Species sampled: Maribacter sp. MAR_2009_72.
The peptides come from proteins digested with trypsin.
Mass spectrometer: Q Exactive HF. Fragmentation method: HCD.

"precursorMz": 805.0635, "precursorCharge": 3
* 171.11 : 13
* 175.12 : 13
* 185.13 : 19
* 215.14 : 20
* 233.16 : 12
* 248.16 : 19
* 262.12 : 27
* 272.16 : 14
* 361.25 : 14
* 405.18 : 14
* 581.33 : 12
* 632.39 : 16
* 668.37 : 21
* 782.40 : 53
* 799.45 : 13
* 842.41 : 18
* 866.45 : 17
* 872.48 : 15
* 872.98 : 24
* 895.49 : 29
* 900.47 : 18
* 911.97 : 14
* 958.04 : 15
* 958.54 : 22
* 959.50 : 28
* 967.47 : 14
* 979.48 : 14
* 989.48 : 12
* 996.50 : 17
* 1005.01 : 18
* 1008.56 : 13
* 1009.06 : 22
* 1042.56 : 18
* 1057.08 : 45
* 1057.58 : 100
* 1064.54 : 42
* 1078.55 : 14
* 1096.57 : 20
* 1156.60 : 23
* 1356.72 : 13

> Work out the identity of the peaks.
782.40 [y7], 895.49 [y8], 262.12 [b3], 1156.60 [y10], 248.16 [y2], 1005.01 [y17++], 1042.56 [y9], 996.50 [y17-NH3++], 911.97 [y16++], 405.18 [b4], 361.25 [y3], 1356.72 [y12], 581.33 [y5]

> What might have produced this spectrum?
GGFE[Methyl]WLTDHSLNFLNSGYLTK, 90%

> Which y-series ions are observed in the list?
y2, y3, y5, y7, y8, y9, y10, y12, y16 and y17.

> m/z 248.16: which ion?
Identity of m/z 248.16: y2 - the last 2 residues (TK), charge 1+.

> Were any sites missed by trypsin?
None.

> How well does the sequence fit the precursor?
Calculated m/z: 805.0656; error: -2.6 ppm.